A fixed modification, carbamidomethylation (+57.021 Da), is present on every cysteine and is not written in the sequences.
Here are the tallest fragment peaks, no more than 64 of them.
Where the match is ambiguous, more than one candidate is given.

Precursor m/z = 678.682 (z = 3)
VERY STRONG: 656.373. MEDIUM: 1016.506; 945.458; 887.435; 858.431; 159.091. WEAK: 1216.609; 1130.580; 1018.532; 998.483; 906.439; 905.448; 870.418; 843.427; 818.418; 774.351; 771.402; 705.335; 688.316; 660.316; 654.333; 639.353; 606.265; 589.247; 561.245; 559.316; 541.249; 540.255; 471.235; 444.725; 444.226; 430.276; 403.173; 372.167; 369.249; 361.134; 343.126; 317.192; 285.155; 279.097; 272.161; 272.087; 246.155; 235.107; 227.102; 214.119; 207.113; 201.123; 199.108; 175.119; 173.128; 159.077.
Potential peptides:
1. FSWANVLSIASSDPELAAR | secure, 99%
Chemical formula: C91H140N24O29 | Explained intensity: 89% | Cleavages seen: 15 of 18 | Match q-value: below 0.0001 | Order not shown by the fragments: F1-S2, W3-N5
Explained peaks:
y1	175.12
y2	246.16
y3	317.19
y4	430.28
y5	559.32
y6	656.37
y7	771.40
y8	858.43
y9	945.46
y10	1016.51
y12	1216.61
b2	235.11
b5	606.27
b6	705.34
b7	818.42
b8	905.45
b9	1018.53
y10-H2O	998.48
b3-H2O	403.17
b8-H2O	887.44
a2	207.11
internal AS	159.08
internal LS-CO	173.13
internal PE-CO	199.11
internal LS	201.12
internal NV	214.12
internal PE	227.10
internal SIA	272.16
internal ANV	285.16
internal ASSD	361.13
internal WAN	372.17
internal WANV	471.24
immonium W	159.09

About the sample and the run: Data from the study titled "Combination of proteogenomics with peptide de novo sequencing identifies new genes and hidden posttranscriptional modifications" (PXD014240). Sample organism: Sordaria macrospora. Sample conditions: strain: R19027 (wild type); genotype: wild type; genome: PRJNA391581; material: mycelium; time: 7 days; medium: BMM liquid medium; method: trypsin digestion, pH 8. The protease used was trypsin.